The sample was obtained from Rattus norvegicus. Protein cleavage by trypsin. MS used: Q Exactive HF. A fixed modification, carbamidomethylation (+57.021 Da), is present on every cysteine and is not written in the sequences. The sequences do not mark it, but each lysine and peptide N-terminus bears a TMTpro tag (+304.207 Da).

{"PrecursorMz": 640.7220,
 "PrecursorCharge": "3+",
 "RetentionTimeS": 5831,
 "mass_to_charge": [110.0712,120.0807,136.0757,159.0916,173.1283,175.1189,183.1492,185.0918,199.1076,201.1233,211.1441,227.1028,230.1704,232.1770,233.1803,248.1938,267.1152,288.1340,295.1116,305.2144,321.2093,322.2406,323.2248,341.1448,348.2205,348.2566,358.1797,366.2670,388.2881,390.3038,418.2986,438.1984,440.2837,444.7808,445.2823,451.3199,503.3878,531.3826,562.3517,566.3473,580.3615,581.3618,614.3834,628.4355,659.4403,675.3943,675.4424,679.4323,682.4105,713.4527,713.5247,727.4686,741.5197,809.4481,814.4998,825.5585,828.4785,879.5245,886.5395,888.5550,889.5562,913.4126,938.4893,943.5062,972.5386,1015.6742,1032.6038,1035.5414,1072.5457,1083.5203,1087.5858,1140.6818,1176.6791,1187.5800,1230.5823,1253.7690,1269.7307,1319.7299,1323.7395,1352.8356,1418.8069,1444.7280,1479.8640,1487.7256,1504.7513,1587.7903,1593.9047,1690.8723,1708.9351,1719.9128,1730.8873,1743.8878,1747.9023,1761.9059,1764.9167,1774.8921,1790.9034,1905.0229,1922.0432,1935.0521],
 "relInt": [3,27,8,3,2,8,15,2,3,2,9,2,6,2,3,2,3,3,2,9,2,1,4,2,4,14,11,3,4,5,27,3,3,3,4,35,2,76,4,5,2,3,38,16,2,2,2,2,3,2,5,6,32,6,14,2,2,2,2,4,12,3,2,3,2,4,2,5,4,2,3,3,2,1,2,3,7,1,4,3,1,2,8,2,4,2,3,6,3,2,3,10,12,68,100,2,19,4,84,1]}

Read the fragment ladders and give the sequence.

Precursor m/z 640.7220 at 3+ works out to 1919.144 Da neutral mass.

The y ions, taken from the C-terminus, build up from water plus a proton (19.018):
y1 451.3199: +432.3021 = K(+304.21)
y2 614.3834: +163.0635 = Y
y3 727.4686: +113.0852 = L/I
y4 814.4998: +87.0312 = S
y6 1032.6038: +218.1040 = a gap that fits A + F (order open)
MH+ minus the last y ion: 887.55 = a stretch that the mass alone does not identify

b series | from N-terminus | start H+ (1.007):
b1 418.2986: +417.2913 = L/I with the terminal +304.21
b2 531.3826: +113.0840 = L/I
b3 628.4355: +97.0529 = P
b4 741.5197: +113.0842 = L/I
b5 888.5550: +147.0353 = M(+15.99)

That gives LLPLM[Oxidation]<218.1040>SLYK; these steps do not settle the rest. Mass does not tell L from I, so L stands for either.

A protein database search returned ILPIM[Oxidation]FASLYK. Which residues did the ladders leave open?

218.1040 Da is FA, whose residues add up to 218.106.
Total: 1919.145 Da calculated, 1919.144 Da from the precursor.

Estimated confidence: 99%
Explained peaks:
120.0807,immonium F
136.0757,immonium Y
305.2144,tag ion
358.1797,int. PIM[Oxidation]
390.3038,a1
418.2986,b1
451.3199,y1
503.3878,a2
531.3826,b2
614.3834,y2
628.4355,b3
713.5247,a4
727.4686,y3
741.5197,b4
814.4998,y4
888.5550,b5
1032.6038,y6